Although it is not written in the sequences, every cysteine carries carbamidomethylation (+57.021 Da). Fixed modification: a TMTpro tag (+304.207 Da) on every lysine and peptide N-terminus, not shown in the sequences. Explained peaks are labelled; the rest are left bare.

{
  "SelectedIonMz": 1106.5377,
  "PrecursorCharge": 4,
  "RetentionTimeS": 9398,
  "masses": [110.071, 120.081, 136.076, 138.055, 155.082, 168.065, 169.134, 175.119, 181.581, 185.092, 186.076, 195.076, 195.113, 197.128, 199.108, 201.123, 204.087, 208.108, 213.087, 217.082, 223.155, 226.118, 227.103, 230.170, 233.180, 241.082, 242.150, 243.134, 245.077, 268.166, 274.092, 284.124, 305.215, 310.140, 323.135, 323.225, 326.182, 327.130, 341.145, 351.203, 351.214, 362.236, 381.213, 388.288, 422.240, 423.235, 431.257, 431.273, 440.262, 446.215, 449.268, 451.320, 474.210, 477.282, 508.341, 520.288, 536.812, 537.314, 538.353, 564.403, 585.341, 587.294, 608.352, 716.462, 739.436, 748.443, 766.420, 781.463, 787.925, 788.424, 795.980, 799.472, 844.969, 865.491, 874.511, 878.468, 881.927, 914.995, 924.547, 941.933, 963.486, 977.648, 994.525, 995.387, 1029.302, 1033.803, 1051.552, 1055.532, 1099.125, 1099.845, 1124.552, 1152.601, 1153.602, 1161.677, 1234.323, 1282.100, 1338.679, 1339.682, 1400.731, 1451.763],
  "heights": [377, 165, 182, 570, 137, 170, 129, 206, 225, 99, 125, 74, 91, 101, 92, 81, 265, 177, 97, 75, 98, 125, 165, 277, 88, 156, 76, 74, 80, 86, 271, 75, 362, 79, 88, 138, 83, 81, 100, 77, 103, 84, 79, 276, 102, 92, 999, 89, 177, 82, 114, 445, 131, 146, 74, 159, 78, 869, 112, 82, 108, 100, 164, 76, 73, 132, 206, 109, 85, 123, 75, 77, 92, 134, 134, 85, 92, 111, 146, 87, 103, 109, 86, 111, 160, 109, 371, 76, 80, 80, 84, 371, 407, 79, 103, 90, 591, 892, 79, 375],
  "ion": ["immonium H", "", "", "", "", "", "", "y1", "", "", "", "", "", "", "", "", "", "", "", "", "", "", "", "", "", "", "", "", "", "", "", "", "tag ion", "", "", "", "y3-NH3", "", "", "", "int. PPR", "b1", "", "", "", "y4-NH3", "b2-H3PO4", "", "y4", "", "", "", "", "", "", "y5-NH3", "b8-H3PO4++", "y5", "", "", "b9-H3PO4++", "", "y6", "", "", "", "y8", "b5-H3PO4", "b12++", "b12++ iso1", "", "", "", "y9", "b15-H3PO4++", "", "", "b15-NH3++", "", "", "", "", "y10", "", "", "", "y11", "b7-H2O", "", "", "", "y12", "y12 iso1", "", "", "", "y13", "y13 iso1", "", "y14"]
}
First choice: GS[Phospho]PPRPPPPPPLLGTVSS[Phospho]PSSS[Phospho]PTHLWTGEVSAAPPPAR 0.25; alternatively GS[Phospho]PPRPPPPPPLLGTVSS[Phospho]PSS[Phospho]SPTHLWTGEVSAAPPPAR 0.10; alternatively GS[Phospho]PPRPPPPPPLLGTVSS[Phospho]PS[Phospho]SSPTHLWTGEVSAAPPPAR 0.10; alternatively GS[Phospho]PPRPPPPPPLLGTVS[Phospho]S[Phospho]PSSSPTHLWTGEVSAAPPPAR 0.05
Observed mass: 4422.122 Da

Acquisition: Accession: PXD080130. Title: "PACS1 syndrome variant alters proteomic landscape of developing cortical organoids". The sample was sourced from Homo sapiens. The sample: material: cortical organoids. Proteins were proteolysed with trypsin. Mass spectrometer: Orbitrap Fusion Lumos. Fragmentation method: HCD.